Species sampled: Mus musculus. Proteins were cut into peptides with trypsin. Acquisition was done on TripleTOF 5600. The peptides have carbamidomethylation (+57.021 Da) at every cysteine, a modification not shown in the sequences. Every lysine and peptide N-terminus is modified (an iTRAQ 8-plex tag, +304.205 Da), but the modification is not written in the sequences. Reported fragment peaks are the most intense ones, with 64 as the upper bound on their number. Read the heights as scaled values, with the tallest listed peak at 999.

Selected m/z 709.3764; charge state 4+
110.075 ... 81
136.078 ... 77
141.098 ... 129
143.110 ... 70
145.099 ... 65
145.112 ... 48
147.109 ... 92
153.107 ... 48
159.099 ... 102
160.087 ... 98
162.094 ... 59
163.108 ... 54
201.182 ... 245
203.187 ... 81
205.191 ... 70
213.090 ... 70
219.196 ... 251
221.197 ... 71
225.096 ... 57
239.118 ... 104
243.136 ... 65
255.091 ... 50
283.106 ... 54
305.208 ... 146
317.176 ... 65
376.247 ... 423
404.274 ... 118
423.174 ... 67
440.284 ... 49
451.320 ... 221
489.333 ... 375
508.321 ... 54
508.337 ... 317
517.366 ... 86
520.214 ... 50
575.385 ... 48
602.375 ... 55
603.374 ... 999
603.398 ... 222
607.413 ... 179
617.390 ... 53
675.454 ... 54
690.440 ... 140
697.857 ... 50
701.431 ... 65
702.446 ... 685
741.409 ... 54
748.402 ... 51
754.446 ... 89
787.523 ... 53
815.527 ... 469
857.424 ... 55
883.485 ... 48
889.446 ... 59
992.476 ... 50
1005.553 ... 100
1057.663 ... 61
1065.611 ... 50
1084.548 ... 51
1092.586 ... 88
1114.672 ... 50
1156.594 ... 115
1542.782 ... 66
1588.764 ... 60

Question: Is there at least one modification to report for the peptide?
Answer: Yes, the peptide carries oxidation on M17.

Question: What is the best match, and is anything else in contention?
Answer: AINVLLEGNPDTHSWEM(ox)VGK
Probability correct: 99%
Runners-up: n/a

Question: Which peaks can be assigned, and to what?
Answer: 451.320 y1, 508.337 y2, 607.413 y3, 754.446 y4, 883.485 y5, 1156.594 y7, 697.857 y9++, 376.247 b1, 489.333 b2, 603.374 b3, 702.446 b4, 815.527 b5, 1057.663 b7, 1114.672 b8, 690.440 y4-CH4SO, 1542.782 y11-CH4SO, 1588.764 y11-H2O, 575.385 a3, 225.096 internal HS, 440.284 internal INVL